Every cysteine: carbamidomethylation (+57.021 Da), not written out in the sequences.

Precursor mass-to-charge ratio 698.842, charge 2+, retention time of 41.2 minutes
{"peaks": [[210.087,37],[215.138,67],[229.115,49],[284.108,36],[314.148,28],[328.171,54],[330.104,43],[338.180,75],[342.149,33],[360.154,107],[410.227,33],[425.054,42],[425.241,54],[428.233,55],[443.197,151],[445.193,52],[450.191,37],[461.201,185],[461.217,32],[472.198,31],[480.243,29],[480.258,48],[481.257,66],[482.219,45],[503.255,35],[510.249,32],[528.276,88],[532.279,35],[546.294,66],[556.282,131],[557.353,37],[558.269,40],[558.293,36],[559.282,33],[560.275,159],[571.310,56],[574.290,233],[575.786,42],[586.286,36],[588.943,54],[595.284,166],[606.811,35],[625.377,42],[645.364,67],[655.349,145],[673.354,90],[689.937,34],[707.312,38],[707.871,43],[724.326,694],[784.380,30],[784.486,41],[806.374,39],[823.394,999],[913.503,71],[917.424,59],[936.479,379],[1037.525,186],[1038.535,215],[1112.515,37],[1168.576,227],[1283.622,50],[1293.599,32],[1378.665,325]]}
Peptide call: LDMTLVEDAAYR - 99%
Modifications: none
Molecular formula: C60H97N15O21S
Intensity explained: 69%
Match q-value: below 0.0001
Peaks accounted for: 215.138 (TL internal) | 229.115 (b2) | 338.180 (y2) | 342.149 (b3-H2O) | 360.154 (b3) | 443.197 (b4-H2O) | 461.201 (b4) | 480.258 (y4) | 546.294 (a5) | 556.282 (b5-H2O) | 574.290 (b5) | 575.786 (y10-H2O^2) | 595.284 (y5) | 645.364 (a6) | 655.349 (b6-H2O) | 673.354 (b6) | 707.312 (y6-NH3) | 724.326 (y6) | 784.380 (b7-H2O) | 806.374 (y7-NH3) | 823.394 (y7) | 917.424 (b8) | 936.479 (y8) | 1037.525 (y9) | 1038.535 (y9 13C) | 1168.576 (y10)

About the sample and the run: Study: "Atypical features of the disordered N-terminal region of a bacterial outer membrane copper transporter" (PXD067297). Source species: Caulobacter vibrioides NA1000. Digestion: trypsin. The data come from timsTOF Pro.